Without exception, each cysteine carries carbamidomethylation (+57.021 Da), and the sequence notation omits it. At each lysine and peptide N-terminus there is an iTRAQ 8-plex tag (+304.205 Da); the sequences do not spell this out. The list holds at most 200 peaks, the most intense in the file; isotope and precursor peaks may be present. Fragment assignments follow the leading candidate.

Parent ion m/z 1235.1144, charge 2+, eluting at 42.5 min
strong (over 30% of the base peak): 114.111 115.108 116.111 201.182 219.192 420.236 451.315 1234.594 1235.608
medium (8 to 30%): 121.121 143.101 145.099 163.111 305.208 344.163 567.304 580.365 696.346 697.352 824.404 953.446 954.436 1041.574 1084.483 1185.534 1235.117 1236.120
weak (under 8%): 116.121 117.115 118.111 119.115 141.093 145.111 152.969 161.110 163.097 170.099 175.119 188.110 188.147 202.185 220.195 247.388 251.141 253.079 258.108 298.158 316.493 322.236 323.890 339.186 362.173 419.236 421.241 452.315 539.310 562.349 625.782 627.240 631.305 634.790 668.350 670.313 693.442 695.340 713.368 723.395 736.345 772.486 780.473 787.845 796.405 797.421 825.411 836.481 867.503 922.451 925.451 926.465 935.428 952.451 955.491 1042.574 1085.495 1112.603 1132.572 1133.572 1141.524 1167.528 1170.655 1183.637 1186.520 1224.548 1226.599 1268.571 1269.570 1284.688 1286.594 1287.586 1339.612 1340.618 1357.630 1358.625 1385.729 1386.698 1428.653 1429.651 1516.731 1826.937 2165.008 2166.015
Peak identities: 114.11 = reporter ion, 115.11 = reporter ion, 116.11 = reporter ion, 116.12 = reporter ion, 117.12 = reporter ion, 118.11 = reporter ion, 119.12 = reporter ion, 121.12 = reporter ion, 258.11 = int. EQ, 305.21 = whole tag, 420.24 = b1, 421.24 = b1 M+1, 451.32 = y1, 452.32 = y1 M+1, 539.31 = a2, 562.35 = y2-H2O, 567.30 = b2, 668.35 = a3, 693.44 = y3, 696.35 = b3, 697.35 = b3 M+1, 780.47 = y4, 796.41 = a4, 824.40 = b4, 825.41 = b4 M+1, 867.50 = y5, 925.45 = a5, 935.43 = b5-H2O, 953.45 = b5, 1041.57 = y7, 1042.57 = y7 M+1, 1084.48 = b6, 1085.50 = b6 M+1, 1112.60 = y8, 1167.53 = b7-H2O, 1183.64 = y9, 1185.53 = b7, 1226.60 = parent-NH3++, 1235.12 = parent++, 1268.57 = b8-H2O, 1269.57 = b8-H2O M+1, 1284.69 = y10, 1339.61 = b9-H2O, 1340.62 = b9-H2O M+1, 1385.73 = y11, 1428.65 = b10, 1429.65 = b10 M+1
Best hit: DFEQEMTTAASSSSLEK (prob. 0.99)
Chemical formula: C90[13C]14H169N25[15N]2O39S | Error: -2.4 ppm | Neutral mass: 2468.214 Da

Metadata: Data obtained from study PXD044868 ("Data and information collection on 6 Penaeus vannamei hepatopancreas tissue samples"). The sample was sourced from Penaeus vannamei. The digest was prepared with trypsin. What were the spectra measured on? Q Exactive HF.